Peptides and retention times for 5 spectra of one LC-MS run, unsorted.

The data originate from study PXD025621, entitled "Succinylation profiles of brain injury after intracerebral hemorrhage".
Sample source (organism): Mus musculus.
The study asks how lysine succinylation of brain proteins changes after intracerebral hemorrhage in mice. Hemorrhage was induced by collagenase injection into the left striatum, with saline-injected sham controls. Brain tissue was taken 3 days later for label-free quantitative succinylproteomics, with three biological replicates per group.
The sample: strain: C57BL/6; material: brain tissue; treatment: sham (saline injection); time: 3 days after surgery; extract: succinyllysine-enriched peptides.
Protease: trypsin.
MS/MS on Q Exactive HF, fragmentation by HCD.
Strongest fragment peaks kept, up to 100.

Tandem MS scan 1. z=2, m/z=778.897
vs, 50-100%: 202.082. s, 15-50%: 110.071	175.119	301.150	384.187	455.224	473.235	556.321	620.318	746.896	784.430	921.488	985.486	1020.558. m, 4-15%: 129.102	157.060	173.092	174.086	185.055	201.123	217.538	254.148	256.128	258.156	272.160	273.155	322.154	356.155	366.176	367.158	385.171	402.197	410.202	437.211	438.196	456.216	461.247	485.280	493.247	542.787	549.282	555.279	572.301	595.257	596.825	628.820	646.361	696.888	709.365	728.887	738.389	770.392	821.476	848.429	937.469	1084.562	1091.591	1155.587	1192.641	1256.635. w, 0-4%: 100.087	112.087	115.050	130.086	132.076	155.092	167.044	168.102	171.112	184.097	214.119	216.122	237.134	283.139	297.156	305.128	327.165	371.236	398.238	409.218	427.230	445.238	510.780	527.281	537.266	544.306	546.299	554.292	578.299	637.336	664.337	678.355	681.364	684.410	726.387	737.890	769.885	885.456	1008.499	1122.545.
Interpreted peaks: y1 +R 175.12, y2 +M[Oxidation] 322.15, y4 +NI 549.28, y5 +A 620.32, y6 +K[Succinyl] 848.43, y7 +H 985.49, y7(2+) 493.25, y8 +V 1084.56, y8(2+) 542.79, y9 +A 1155.59, y9(2+) 578.30, y10 +T 1256.64, y10(2+) 628.82, y11(2+) +V 678.36, b2 +SN 202.08, b3 +V 301.15, b4 +T 402.20, b5 +A 473.24, b6 +V 572.30, b7 +H 709.37, b8 +K[Succinyl] 937.47, b9 +A 1008.50, b10 +N 1122.55, y2-64 258.16, y2-17 305.13, y4-64 485.28, y5-64 556.32, y6-64 784.43, y7-64 921.49, y7-64(2+) 461.25, y8-64 1020.56, y8-64(2+) 510.78, y9-64 1091.59, y9-64(2+) 546.30, y10-64 1192.64, y10-64(2+) 596.83, y11-64(2+) 646.36, b2-17 185.06, b3-18 283.14, b4-18 384.19, b4-17 385.17, b5-18 455.22, b5-17 456.22, b6-18 554.29, b6-17 555.28, a2 174.09, a3 273.16, a5 445.24, a6 544.31, a7 681.36, prec-64(2+) 746.90, prec-18(2+) 769.89, prec-17(2+) 770.39, AV internal 171.11, TA internal 173.09, VT internal 201.12, NV internal 214.12, VH internal 237.13, VTA-18 internal 254.15, VTA internal 272.16, HK[Succinyl] internal 366.18, TAVH internal 409.22, HK[Succinyl]A internal 437.21, K[Succinyl]ANI internal 527.28, H immonium 110.07, R-17 immonium 112.09
Best match: SNVTAVHK[Succinyl]ANIM[Oxidation]R
Confidence: 99%
Recorded at 8.8 min

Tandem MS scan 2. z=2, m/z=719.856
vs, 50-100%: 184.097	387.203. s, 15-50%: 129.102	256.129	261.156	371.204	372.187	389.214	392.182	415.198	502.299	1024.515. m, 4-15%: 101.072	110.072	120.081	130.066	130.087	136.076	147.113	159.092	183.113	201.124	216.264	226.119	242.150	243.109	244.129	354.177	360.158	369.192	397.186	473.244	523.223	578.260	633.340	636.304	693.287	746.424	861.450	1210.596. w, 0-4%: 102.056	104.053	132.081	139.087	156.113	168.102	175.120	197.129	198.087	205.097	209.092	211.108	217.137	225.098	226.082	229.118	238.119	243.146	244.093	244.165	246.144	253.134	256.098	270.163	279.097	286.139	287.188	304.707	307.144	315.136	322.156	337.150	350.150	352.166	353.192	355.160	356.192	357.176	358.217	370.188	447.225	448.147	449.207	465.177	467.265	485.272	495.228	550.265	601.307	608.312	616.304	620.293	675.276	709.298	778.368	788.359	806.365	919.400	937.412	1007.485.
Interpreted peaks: y1 +K 147.11, y2 +N 261.16, y3 +Q 389.21, y4 +I 502.30, y5 +M 633.34, y6 +L 746.42, y7 +D 861.45, y8 +Y 1024.52, y9 +W 1210.60, b2 +K[Succinyl]W 415.20, b3 +Y 578.26, b4 +D 693.29, b5 +L 806.37, b6 +M 937.41, y1-18 129.10, y1-17 130.09, y2-18 243.15, y2-17 244.13, y3-18 371.20, y3-17 372.19, y4-17 485.27, y8-17 1007.49, b2-18 397.19, b4-18 675.28, b5-18 788.36, b6-18 919.40, a1 201.12, a2 387.20, a3 550.27, DL internal 229.12, IQ internal 242.15, QN internal 243.11, YD internal 279.10, WY-28 internal 322.16, WY internal 350.15, IQN internal 356.19, LMI internal 358.22, DLM internal 360.16, YDL internal 392.18, WYD internal 465.18, DLMI internal 473.24, YDLM internal 523.22, Q immonium 101.07, M immonium 104.05, Y immonium 136.08, W immonium 159.09
Best match: K[Succinyl]WYDLMIQNK
Confidence: 99%
Recorded at 34.7 min

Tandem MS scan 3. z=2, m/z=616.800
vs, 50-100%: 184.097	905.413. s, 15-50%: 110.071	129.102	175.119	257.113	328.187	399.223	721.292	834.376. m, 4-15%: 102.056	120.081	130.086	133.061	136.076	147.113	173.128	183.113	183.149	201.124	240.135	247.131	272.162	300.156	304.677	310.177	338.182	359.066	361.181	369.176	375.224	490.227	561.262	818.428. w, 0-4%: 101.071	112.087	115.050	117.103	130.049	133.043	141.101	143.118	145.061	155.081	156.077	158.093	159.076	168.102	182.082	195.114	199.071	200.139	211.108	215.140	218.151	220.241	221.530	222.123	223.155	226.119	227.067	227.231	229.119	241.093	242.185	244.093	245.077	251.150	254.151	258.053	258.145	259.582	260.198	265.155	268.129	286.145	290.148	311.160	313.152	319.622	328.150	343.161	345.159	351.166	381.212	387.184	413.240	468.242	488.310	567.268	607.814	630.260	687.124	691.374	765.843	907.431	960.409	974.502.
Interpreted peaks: y1 +R 175.12, y2 +D 290.15, y3 +A 361.18, y4 +E 490.23, y5 +A 561.26, y6 +C[Carbamidomethyl] 721.29, y7 +L 834.38, y8 +A 905.41, y9(2+) +K[Succinyl] 567.27, b2 +VK[Succinyl] 328.19, b3 +A 399.22, y1-17 158.09, b2-18 310.18, b2-17 311.16, b3-18 381.21, ALC[Carbamidomethyl] internal 345.16, K[Succinyl]AL internal 413.24, E immonium 102.06, R-17 immonium 112.09, C(cam) immonium 133.04
Best match: VK[Succinyl]ALC[Carbamidomethyl]AEADR
Confidence: 99%
Recorded at 10.8 min

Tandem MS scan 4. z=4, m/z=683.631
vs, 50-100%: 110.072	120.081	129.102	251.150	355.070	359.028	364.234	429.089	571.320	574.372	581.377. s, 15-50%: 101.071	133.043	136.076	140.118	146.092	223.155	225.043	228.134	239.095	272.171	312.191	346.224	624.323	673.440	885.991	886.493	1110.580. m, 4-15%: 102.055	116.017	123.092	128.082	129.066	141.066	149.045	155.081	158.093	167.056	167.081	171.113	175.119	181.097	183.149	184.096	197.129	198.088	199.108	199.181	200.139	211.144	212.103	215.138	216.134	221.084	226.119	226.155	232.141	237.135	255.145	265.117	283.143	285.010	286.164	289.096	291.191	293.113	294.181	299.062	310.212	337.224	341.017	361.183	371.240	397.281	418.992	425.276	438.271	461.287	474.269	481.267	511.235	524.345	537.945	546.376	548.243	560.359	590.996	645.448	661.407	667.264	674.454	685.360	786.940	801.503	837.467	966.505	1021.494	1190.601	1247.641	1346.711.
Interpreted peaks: y1 +R 175.12, y2 +P 272.17, y3 +V 371.24, y5 +PL 581.38, y5(2+) 291.19, y9 1110.58, y10 +H 1247.64, y10(2+) 624.32, y11 +V 1346.71, y13(2+) +LI 786.94, y14(2+) +T 837.47, y15(2+) +P 885.99, y15(3+) 591.00, b2 +HL 251.15, b3 +L 364.23, b4 +P 461.29, b5 +L 574.37, b6 +V 673.44, b6(2+) 337.22, b7 +Q 801.50, b8(2+) +C[Carbamidomethyl] 481.27, y1-17 158.09, y2-17 255.15, b3-18 346.22, a2 223.16, a5 546.38, a6 645.45, PTL-18 internal 294.18, PLV internal 310.21, PTL internal 312.19, PTLI internal 425.28, PLVQ internal 438.27, PTLIV internal 524.35, PTLIVH internal 661.41, Q immonium 101.07, E immonium 102.06, H immonium 110.07, C(cam) immonium 133.04, y15(2+) iso1 886.49
Best match: HLLPLVQC[Carbamidomethyl]PTLIVHGEK[Succinyl]DPLVPR
Confidence: 99%
Recorded at 37.9 min

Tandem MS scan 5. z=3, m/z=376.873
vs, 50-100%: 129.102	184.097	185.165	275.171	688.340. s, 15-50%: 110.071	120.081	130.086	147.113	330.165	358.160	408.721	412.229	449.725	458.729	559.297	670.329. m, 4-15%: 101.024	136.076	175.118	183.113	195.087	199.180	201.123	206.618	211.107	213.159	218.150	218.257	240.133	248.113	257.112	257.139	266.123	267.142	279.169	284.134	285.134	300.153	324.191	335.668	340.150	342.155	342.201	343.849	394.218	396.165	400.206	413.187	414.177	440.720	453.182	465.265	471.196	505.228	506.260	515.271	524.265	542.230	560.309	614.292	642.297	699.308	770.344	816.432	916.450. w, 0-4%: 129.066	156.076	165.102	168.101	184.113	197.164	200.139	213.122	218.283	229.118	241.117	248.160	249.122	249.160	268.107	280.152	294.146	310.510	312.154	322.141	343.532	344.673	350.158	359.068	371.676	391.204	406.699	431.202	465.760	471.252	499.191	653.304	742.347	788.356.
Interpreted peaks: y1 +K 147.11, y2 +A 218.15, y3 +G 275.17, y4 +H 412.23, y4(2+) 206.62, y5 +F 559.30, y5(2+) 280.15, y6 +E 688.34, y6(2+) 344.67, y7 +K[Succinyl] 916.45, y7(2+) 458.73, y8(2+) +L 515.27, y8(3+) 343.85, b2 +VL 213.16, y1-18 129.10, y1-17 130.09, y2-18 200.14, y2-17 201.12, y4-18 394.22, y6-18 670.33, y6-18(2+) 335.67, y7-18(2+) 449.73, y8-18(2+) 506.26, a2 185.17, GA internal 129.07, HG internal 195.09, FH-28 internal 257.14, HGA internal 266.12, FH internal 285.13, K[Succinyl]E-28 internal 330.17, K[Succinyl]E-18 internal 340.15, FHG internal 342.16, LK[Succinyl] internal 342.20, K[Succinyl]E internal 358.16, EFH-18 internal 396.17, EFH internal 414.18, EFHG internal 471.20, K[Succinyl]EF internal 505.23, H immonium 110.07, F immonium 120.08
Best match: VLK[Succinyl]EFHGAK
Confidence: 99%
Recorded at 8.9 min